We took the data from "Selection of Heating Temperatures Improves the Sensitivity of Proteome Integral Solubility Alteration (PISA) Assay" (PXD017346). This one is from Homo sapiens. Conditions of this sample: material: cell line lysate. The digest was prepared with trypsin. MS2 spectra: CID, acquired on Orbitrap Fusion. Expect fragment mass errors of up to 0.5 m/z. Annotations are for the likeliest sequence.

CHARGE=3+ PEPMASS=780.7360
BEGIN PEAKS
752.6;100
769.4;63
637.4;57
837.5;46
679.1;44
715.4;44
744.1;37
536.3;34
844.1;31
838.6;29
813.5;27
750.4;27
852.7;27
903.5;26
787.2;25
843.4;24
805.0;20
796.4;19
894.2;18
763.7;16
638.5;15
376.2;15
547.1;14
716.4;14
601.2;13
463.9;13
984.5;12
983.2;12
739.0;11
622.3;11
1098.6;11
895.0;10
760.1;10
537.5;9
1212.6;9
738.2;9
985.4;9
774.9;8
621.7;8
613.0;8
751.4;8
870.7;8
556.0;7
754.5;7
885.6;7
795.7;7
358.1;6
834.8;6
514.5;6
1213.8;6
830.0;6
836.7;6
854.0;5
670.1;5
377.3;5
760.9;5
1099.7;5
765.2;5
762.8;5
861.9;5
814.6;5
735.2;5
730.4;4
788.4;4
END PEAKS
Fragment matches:
m/z 376.2: y1 +K[+229.1629]
m/z 536.3: y2 +C[+57.0215]
m/z 637.4: y3 +T
m/z 750.4: y4 +L
m/z 837.5: y5 +S
m/z 984.5: y6 +F
m/z 1098.6: y7 +N
m/z 1212.6: y8 +N
m/z 813.5: y12(2+)
m/z 870.7: y13(2+) +N
m/z 377.3: b1 +[+229.1629]-F
m/z 601.2: b3 +SH
m/z 715.4: b4 +N
m/z 463.9: b6(2+) +PN
m/z 622.3: b9(2+) +TTN
m/z 679.1: b10(2+) +N
m/z 752.6: b11(2+) +F
m/z 852.7: b13(2+) +SL
m/z 983.2: b15(2+) +TC[+57.0215]
m/z 613.0: b9-H2O(2+)
m/z 843.4: b13-H2O(2+)
m/z 894.2: b14-H2O(2+)
m/z 774.9: prec-H2O(3+)
m/z 638.5: y3 iso1
m/z 716.4: b4 iso1
m/z 751.4: y4 iso1
m/z 838.6: y5 iso1
m/z 985.4: y6 iso1
m/z 1099.7: y7 iso1
Matches:
1) [+229.1629]-FSHNPNTTNNFSLTC[+57.0215]K[+229.1629] - 99%
Mods: a TMT 6/10/11-plex tag on the N-terminus, carbamidomethylation on C15 and a TMT 6/10/11-plex tag on K16 | Formula: C96[13C]8H160N26[15N]2O31S | Calculated mass: 2339.1734 Da | Share of listed intensity explained: 61% | Bond coverage: 12 of 15 | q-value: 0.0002 | Organism: Homo sapiens